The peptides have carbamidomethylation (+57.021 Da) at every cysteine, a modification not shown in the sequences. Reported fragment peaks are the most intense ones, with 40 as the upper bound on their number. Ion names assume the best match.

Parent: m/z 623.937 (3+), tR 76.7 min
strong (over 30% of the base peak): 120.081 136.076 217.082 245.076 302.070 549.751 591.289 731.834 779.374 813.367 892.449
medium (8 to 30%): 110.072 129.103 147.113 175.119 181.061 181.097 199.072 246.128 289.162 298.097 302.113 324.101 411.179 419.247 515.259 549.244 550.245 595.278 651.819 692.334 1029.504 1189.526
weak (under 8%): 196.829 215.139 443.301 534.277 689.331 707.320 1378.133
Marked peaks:
y1 +R	175.119
y3 +ML	419.247
y4 +D	534.277
y5 +G	591.289
y6 +T	692.334
y7 +S	779.374
y8 +L	892.449
y9 +H	1029.504
y9++	515.259
y10 +C	1189.526
y10++	595.278
y11++ +L	651.819
y12++ +C	731.834
y13++ +Y	813.367
b2 +DE	245.076
a2	217.082
int. CH	298.097
int. YC	324.101
int. LCH	411.179
imm. H	110.072
imm. Y	136.076
Candidates, best first:
* DEYCLCHLSTGDMLR (confident, 99%)
Elemental formula: C76H120N22O27S3
Monoisotopic mass: 1868.7855 Da
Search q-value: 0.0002
Residues whose order the peaks leave open: D1-E2, M13-L14

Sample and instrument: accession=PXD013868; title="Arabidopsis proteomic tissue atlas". Origin (species): Arabidopsis thaliana. Conditions of this sample: strain: Columbia-0; genotype: wild type. Proteolysis was carried out with trypsin. Instrument: Q Exactive HF; fragmentation: HCD.